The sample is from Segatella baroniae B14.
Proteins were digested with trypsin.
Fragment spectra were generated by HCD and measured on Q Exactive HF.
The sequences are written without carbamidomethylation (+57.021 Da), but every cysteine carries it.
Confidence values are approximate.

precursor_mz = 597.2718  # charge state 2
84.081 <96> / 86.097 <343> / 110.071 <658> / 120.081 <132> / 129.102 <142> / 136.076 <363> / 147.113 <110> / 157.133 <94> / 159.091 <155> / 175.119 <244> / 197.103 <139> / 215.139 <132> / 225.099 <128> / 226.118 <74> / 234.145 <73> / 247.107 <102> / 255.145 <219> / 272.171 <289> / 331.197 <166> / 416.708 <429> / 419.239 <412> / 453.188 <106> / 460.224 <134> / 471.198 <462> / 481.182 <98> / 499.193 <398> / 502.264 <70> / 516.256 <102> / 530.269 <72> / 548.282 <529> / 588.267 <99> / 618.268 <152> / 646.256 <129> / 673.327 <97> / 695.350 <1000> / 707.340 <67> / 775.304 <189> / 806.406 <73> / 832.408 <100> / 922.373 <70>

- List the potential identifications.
  (pyro)-QYSHFEFPR - 99%

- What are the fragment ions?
  110.071 imm(H), 120.081 imm(F), 136.076 imm(Y), 175.119 y1, 197.103 SH-CO internal, 225.099 SH internal, 247.107 a2, 255.145 y2-NH3, 272.171 y2, 416.708 y6 2+, 419.239 y3, 460.224 y7 2+, 471.198 a4, 481.182 b4-H2O, 499.193 b4, 530.269 y4-H2O, 548.282 y4, 588.267 prec-H2O 2+, 618.268 a5, 646.256 b5, 695.350 y5, 775.304 b6, 832.408 y6, 922.373 b7

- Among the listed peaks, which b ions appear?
  b4, b5, b6 and b7.